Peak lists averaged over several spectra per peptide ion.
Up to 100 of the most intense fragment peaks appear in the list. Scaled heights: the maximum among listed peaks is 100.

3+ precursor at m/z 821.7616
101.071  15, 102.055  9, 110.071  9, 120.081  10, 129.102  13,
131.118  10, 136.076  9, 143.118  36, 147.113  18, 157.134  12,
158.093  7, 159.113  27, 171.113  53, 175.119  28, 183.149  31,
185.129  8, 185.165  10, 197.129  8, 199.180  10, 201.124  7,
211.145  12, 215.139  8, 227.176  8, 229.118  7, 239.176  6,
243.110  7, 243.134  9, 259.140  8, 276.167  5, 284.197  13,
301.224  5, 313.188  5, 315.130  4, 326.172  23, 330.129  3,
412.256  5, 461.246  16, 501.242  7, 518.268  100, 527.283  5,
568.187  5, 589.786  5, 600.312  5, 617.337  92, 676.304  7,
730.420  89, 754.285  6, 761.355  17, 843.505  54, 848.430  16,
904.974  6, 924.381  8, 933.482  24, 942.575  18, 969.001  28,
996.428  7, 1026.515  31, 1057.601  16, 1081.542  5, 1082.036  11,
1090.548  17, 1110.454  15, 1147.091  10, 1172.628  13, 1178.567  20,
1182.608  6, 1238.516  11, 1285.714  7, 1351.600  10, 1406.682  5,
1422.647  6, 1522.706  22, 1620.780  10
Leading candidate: VALQDAGLSVSDIDDVILVGGQTR + a sodium ion in place of a proton (+21.982 Da) (site open)
Estimated confidence: confident
Protein: Chaperone protein DnaK (dnaK, P0A6Y8)
Location: 322-345
Taxon: Escherichia coli
Peak assignments:
- Imm-Q, 101.071
- a2+, 143.118
- internal-AL-CO, 157.134
- y1-NH3+, 158.093
- b2+, 171.113
- y1+, 175.119
- internal-AL, 185.129
- internal-IL-CO, 199.180
- internal-LS, 201.124
- internal-IL, 227.176
- internal-ID, 229.118
- internal-GGQ, 243.110
- y2-NH3+, 259.140
- y2+, 276.167
- b3+, 284.197
- internal-ALQ, 313.188
- internal-QDA, 315.130
- internal-DDV, 330.129
- b4+, 412.256
- y4+, 461.246
- y5-NH3+, 501.242
- y5+, 518.268
- b5+, 527.283
- y6-NH3+, 600.312
- y6+, 617.337
- y7+, 730.420
- y8+, 843.505
- y16++, 848.430
- y17++, 904.974
- y18++, 933.482
- y9+, 942.575
- y19++, 969.001
- y20++, 1026.515
- y10+, 1057.601
- y21-H2O++, 1081.542
- y21-NH3++, 1082.036
- y21++, 1090.548
- y22++, 1147.091
- y11+, 1172.628
- b12+, 1178.567
- y23++, 1182.608
- y12+, 1285.714
- b14+, 1406.682
- b16+, 1620.780

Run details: The biological source of the sample is Escherichia coli. Fragmentation method: HCD.